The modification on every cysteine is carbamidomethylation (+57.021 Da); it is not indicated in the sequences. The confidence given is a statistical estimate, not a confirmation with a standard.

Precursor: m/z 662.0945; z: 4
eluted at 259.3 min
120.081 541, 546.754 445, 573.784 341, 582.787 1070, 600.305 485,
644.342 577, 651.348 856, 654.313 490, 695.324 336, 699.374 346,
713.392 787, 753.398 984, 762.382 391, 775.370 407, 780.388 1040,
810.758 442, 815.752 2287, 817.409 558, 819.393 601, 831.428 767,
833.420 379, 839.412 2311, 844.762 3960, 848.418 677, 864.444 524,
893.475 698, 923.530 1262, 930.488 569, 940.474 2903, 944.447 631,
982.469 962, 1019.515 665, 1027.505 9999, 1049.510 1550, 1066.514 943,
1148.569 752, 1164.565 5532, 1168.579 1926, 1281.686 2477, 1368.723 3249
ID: LSSTNVRPALEEALHSTCFFLPR (0.90)
Modifications: only the fixed ones
Molecular formula: C117H185N33O35S
Monoisotopic mass: 2644.3432 Da
Precursor mass error: +2.2 ppm
Share of listed intensity explained: 54%
Backbone bonds with an ion: 6 of 22
Ion assignments:
- 940.474: y7
- 1027.505: y8
- 1164.565: y9
- 582.787: y9(2+)
- 815.752: y21(3+)
- 844.762: y22(3+)
- 1368.723: b13
- 573.784: y9-H2O(2+)
- 120.081: imm F

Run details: The study covers Homo sapiens and Toxoplasma gondii RH. Proteins were subjected to digestion with trypsin. Measured on Q Exactive HF.